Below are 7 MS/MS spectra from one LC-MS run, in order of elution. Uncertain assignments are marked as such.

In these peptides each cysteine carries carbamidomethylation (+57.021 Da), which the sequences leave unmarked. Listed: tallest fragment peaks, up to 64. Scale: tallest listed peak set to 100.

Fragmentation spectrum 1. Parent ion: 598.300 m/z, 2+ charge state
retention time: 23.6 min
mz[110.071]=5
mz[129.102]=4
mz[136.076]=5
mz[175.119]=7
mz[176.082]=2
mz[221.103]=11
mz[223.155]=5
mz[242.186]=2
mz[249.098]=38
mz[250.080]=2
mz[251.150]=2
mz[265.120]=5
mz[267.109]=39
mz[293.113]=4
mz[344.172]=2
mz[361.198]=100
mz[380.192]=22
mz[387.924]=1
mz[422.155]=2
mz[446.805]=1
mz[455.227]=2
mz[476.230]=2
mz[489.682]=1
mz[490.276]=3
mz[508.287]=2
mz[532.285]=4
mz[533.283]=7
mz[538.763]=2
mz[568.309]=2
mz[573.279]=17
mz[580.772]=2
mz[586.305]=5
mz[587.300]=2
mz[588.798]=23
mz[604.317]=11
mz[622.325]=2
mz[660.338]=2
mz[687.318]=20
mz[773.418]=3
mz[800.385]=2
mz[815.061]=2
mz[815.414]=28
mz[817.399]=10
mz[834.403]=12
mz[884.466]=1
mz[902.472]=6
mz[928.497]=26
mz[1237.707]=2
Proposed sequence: EHIKNPDWR as its M+1 isotope (good)
Mods: none | Chemical formula: C53H79N17O15 | Backbone bonds with an ion: 8 of 8
Assignments: 361.198 (y(2)), 267.109 (b(2)), 249.098 (b(2)-H2O), 815.414 (y(6)), 928.497 (y(7)), 588.798 (prec-H2O++), 380.192 (b(3)), 687.318 (y(5)), 573.279 (y(4)), 834.403 (b(7)), 604.317 (b(5)-H2O), 533.283 (y(8)++), 175.119 (y(1)), 110.071 (imm H), 223.155 (internal HI-CO), 490.276 (b(4)-H2O), 622.325 (b(5)), 455.227 (internal KNPD), 508.287 (b(4)), 476.230 (y(3)), 344.172 (y(2)-NH3), 251.150 (internal HI), 242.186 (internal IK)

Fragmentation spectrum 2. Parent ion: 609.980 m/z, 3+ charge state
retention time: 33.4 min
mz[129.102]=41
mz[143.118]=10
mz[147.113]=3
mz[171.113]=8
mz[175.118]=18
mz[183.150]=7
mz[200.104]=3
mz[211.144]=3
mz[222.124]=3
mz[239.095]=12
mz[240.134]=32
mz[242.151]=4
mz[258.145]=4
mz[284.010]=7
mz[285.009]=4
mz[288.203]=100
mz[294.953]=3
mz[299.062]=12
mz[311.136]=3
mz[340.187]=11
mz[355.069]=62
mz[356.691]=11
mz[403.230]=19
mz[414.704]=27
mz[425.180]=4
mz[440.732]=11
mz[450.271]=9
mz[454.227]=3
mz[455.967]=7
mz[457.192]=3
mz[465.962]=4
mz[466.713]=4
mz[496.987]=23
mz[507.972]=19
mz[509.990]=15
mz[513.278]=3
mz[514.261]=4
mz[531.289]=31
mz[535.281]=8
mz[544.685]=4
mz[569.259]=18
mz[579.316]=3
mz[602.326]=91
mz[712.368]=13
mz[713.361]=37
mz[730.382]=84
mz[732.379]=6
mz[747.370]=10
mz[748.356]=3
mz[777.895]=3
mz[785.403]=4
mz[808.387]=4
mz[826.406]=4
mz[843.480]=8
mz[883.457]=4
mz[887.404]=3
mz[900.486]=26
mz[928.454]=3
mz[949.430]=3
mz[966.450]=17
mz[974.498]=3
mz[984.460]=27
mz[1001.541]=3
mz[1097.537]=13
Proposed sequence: EKPLENDTGLQAQDIR as its M+1 isotope (good)
Mods: none | Chemical formula: C76H127N23O29 | Backbone bonds with an ion: 10 of 15
Assignments: 288.203 (y(2)), 602.326 (y(5)), 730.382 (y(6)), 713.361 (y(6)-NH3), 240.134 (b(2)-H2O), 531.289 (y(4)), 984.460 (b(9)), 900.486 (y(8)), 403.230 (y(3)), 569.259 (internal PLEND), 175.118 (y(1)), 966.450 (b(9)-H2O), 712.368 (y(6)-H2O), 1097.537 (b(10)), 340.187 (internal PLE), 356.691 (y(6)-H2O++), 143.118 (internal GL-CO), 450.271 (b(4)-H2O), 171.113 (internal GL), 843.480 (y(7)), 183.150 (internal PL-CO), 514.261 (y(4)-NH3), 883.457 (y(8)-NH3), 258.145 (b(2)), 826.406 (b(7)), 242.151 (internal LQ), 785.403 (y(14)++), 808.387 (b(7)-H2O), 200.104 (internal QA), 454.227 (internal PLEN), 1001.541 (y(9)), 211.144 (internal PL), 513.278 (y(4)-H2O), 579.316 (b(5)-H2O)

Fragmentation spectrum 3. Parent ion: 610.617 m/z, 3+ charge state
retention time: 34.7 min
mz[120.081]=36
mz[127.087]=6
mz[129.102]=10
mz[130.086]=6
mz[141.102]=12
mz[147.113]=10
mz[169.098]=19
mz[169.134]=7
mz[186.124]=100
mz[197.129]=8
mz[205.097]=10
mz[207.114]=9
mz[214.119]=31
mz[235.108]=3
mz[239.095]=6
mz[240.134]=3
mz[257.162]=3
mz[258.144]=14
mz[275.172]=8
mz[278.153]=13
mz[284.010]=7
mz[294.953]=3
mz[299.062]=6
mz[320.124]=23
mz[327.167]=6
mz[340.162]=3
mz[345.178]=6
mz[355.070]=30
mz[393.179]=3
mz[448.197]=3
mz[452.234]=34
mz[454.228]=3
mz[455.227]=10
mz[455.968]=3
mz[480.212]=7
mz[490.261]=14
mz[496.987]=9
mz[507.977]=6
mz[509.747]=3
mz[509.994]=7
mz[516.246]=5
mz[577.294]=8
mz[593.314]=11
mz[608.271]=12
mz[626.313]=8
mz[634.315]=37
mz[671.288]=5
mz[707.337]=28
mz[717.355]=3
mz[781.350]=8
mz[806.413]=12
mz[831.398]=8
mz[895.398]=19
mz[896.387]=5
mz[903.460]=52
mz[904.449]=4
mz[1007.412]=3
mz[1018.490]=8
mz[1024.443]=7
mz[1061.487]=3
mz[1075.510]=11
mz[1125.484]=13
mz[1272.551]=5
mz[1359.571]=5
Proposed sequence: NVSGISFTENM[+15.9949]GSSQQK (firm)
Mods: oxidation on M11 | Chemical formula: C74H120N22O30S | Backbone bonds with an ion: 12 of 16
Assignments: 186.124 (a(2)), 634.315 (y(6)), 120.081 (imm F), 214.119 (b(2)), 895.398 (y(8)), 490.261 (y(4)), 258.144 (y(2)-NH3), 1125.484 (y(10)), 806.413 (b(8)), 147.113 (y(1)), 129.102 (y(1)-H2O), 207.114 (internal SF-CO), 781.350 (y(7)), 275.172 (y(2)), 831.398 (y(8)-CH4SO), 577.294 (y(5)), 1024.443 (y(9)), 345.178 (internal SGIS), 130.086 (y(1)-NH3), 1272.551 (y(11)), 671.288 (y(12)-H2O++), 1359.571 (y(12)), 1061.487 (y(10)-CH4SO), 340.162 (b(4)-H2O), 717.355 (y(7)-CH4SO), 257.162 (y(2)-H2O), 448.197 (y(8)++), 1007.412 (y(9)-NH3), 235.108 (internal SF), 454.228 (b(5)-NH3)

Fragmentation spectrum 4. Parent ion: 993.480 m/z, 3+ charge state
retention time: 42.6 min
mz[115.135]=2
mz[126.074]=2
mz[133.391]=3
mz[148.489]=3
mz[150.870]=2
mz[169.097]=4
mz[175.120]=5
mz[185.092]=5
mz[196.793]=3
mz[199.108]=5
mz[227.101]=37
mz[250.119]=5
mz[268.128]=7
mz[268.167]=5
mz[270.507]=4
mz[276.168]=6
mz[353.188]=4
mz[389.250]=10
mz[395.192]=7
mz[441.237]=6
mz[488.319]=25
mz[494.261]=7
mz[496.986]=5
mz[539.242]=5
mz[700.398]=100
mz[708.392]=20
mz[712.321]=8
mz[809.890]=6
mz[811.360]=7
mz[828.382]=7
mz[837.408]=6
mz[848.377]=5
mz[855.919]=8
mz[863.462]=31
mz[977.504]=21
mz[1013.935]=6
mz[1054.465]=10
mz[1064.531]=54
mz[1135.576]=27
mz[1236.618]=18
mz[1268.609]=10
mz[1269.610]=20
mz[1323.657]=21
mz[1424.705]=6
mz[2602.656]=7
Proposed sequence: ITPEPAVSNTEEPSTTSTASNYPDVLTR as its M+1 isotope (good)
Mods: none | Chemical formula: C126H201N33O50 | Backbone bonds with an ion: 15 of 27
Assignments: 700.398 (y(6)), 1064.531 (y(9)), 227.101 (internal PE), 863.462 (y(7)), 1135.576 (y(10)), 488.319 (y(4)), 977.504 (y(8)), 1323.657 (y(12)), 708.392 (b(7)), 1269.610 (b(12) 13C), 1236.618 (y(11)), 389.250 (y(3)), 1268.609 (b(12)), 395.192 (internal PEPA), 494.261 (internal PEPAV), 1424.705 (y(13)), 276.168 (y(2)), 441.237 (b(4)), 268.167 (internal PAV), 175.120 (y(1)), 185.092 (internal PS), 199.108 (internal TP), 169.097 (internal PA)

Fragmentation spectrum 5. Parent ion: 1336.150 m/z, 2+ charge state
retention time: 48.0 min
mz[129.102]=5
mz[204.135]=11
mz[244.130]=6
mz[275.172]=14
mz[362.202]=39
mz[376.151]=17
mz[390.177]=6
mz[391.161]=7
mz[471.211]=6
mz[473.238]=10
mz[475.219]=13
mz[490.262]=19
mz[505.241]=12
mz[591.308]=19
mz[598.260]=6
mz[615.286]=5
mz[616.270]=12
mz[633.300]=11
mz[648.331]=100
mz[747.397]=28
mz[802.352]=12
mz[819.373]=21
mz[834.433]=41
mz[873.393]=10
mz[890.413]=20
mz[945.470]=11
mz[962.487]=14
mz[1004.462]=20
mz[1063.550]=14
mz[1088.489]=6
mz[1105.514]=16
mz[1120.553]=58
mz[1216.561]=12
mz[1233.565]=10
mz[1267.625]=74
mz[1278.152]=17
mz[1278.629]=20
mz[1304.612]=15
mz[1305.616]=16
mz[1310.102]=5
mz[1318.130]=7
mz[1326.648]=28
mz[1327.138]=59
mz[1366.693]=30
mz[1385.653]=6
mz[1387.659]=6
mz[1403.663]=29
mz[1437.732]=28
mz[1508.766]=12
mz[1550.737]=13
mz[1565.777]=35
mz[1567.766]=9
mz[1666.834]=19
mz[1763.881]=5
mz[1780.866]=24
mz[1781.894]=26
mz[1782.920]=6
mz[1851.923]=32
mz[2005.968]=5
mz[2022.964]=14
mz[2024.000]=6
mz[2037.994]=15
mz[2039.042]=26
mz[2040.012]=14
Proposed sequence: DKNFQWANTGAAVFGTQSVGTQSAGK as its M+1 isotope (good)
Mods: none | Chemical formula: C116H176N34O39 | Backbone bonds with an ion: 22 of 25
Assignments: 648.331 (y(7)), 1267.625 (y(13)), 1327.138 (prec-NH3++), 1120.553 (y(12)), 834.433 (y(9)), 362.202 (y(4)), 1565.777 (y(17)), 1851.923 (y(20)), 1366.693 (y(14)), 1403.663 (b(13)), 1437.732 (y(15)), 747.397 (y(8)), 1326.648 (prec-H2O++), 1780.866 (y(19)), 819.373 (b(6)), 890.413 (b(7)), 1004.462 (b(8)), 1666.834 (y(18)), 490.262 (y(5)), 591.308 (y(6)), 1105.514 (b(9)), 1305.616 (b(12) 13C), 2037.994 (y(21)), 1304.612 (b(12)), 2022.964 (b(19)), 275.172 (y(3)), 962.487 (y(10)), 1063.550 (y(11)), 1550.737 (b(14)), 616.270 (b(5)-NH3), 802.352 (b(6)-NH3), 505.241 (b(4)), 1508.766 (y(16)), 945.470 (y(10)-NH3), 204.135 (y(2)), 633.300 (b(5)), 473.238 (y(5)-NH3), 1233.565 (b(11)), 873.393 (b(7)-NH3), 390.177 (internal NFQ), 1088.489 (b(9)-NH3), 244.130 (b(2)), 1385.653 (b(13)-H2O), 129.102 (y(1)-H2O), 615.286 (b(5)-H2O)

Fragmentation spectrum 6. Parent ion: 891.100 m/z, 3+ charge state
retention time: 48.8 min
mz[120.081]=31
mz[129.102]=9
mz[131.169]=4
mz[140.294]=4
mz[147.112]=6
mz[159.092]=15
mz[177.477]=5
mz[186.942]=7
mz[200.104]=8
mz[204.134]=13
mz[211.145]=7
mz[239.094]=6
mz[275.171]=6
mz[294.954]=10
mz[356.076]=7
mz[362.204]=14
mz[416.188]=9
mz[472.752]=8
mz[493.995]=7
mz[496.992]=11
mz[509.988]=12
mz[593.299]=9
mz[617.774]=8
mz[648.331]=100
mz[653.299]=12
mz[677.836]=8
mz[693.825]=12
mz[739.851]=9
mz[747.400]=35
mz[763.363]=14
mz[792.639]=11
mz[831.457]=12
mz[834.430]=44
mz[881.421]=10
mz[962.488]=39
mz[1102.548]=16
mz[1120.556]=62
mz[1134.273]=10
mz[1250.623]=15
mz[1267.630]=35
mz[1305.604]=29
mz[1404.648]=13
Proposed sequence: DKNFQWAN[+0.9840]TGAAVFGTQSVGTQSAGK (speculative); alternatively DKN[+0.9840]FQWANTGAAVFGTQSVGTQSAGK (speculative); alternatively DKNFQ[+0.9840]WANTGAAVFGTQSVGTQSAGK (speculative)
Assignments (best match): 648.331 (y(7)), 1120.556 (y(12)), 834.430 (y(9)), 962.488 (y(10)), 747.400 (y(8)), 1267.630 (y(13)), 120.081 (imm F), 1305.604 (b(12)), 1102.548 (y(12)-H2O), 159.092 (imm W), 362.204 (y(4)), 204.134 (y(2)), 1404.648 (b(13)), 693.825 (b(13)-H2O++), 653.299 (b(12)++), 129.102 (y(1)-H2O), 617.774 (b(11)++), 200.104 (internal GAA), 275.171 (y(3)), 147.112 (y(1))

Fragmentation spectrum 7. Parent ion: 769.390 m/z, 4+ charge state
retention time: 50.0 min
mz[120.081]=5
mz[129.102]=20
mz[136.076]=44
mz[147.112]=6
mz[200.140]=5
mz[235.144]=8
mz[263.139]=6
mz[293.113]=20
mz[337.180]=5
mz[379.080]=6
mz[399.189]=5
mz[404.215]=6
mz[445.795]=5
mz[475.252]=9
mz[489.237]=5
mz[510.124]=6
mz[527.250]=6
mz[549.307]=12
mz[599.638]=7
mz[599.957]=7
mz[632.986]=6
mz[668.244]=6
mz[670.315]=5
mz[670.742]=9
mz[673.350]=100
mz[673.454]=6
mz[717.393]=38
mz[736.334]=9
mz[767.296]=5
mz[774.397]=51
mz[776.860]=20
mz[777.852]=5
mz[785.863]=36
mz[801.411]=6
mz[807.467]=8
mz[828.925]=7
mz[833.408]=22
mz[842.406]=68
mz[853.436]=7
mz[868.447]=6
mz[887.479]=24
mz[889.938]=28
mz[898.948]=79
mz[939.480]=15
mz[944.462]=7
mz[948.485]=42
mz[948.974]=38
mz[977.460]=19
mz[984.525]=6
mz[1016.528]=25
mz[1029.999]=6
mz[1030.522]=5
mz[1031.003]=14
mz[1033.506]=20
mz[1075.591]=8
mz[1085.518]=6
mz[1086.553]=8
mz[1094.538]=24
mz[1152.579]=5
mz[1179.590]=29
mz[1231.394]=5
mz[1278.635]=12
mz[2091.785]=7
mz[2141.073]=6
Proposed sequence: EKKKPEDSPSDDDVLIVYELTPTAEQK (good)
Mods: none | Chemical formula: C134H216N32O50 | Backbone bonds with an ion: 12 of 26
Assignments: 673.350 (y(6)), 898.948 (b(16)++), 842.406 (b(15)++), 774.397 (y(7)), 136.076 (imm Y), 948.485 (b(17)++), 785.863 (b(14)++), 1179.590 (y(10)), 889.938 (b(16)-H2O++), 1016.528 (y(9)), 887.479 (y(8)), 1094.538 (b(19)++), 833.408 (b(15)-H2O++), 293.113 (internal YE), 129.102 (y(1)-H2O), 776.860 (b(14)-H2O++), 939.480 (b(17)-H2O++), 1278.635 (y(11)), 475.252 (y(4)), 736.334 (b(13)++), 235.144 (internal VY-CO), 599.638 (b(16)+++), 147.112 (y(1)), 801.411 (b(21)+++), 263.139 (internal VY), 1029.999 (b(18)++), 404.215 (y(3)), 1085.518 (b(19)-H2O++), 527.250 (internal PTAEQ), 337.180 (y(6)++), 670.315 (b(12)-NH3++), 399.189 (internal PTAE)

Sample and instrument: The analysed material came from Homo sapiens. Proteolytic enzyme: trypsin. Precursors were fragmented using HCD.